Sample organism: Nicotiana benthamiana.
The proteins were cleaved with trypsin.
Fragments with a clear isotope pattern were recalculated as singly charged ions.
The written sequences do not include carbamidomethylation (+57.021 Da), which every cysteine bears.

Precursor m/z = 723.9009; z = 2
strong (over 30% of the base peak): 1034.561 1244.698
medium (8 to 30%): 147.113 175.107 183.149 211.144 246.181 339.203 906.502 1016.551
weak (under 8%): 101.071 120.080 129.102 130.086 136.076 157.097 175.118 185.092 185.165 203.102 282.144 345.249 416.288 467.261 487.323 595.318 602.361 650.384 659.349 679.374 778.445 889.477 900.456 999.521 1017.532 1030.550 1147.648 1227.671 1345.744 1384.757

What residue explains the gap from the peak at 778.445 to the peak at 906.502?
Taking the difference yields 128.057, in agreement with glutamine (Q), residue mass 128.059.

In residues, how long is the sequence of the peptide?
A total of 13 residues.

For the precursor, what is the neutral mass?
(m/z − 1.00728) × 2 = 1445.787 Da.

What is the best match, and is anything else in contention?
TTPIQQQYAAVVK, probability 99%

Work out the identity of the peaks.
[(101.071, "imm Q"), (129.102, "y1-H2O"), (130.086, "y1-NH3"), (136.076, "imm Y"), (147.113, "y1"), (175.107, "a2"), (183.149, "internal-PI-CO"), (185.092, "b2-H2O"), (203.102, "b2"), (211.144, "internal-PI"), (246.181, "y2"), (282.144, "b3-H2O"), (339.203, "internal-PIQ"), (345.249, "y3"), (416.288, "y4"), (467.261, "internal-PIQQ"), (487.323, "y5"), (595.318, "internal-PIQQQ"), (650.384, "y6"), (778.445, "y7"), (889.477, "y8-NH3"), (906.502, "y8"), (1017.532, "y9-NH3"), (1034.561, "y9"), (1147.648, "y10"), (1227.671, "y11-NH3"), (1244.698, "y11"), (1345.744, "y12")]

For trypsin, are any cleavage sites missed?
None.

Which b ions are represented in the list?
b2.

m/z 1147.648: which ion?
m/z 1147.648 is labelled y10, which refers to the last 10 residues (IQQQYAAVVK), charge 1+.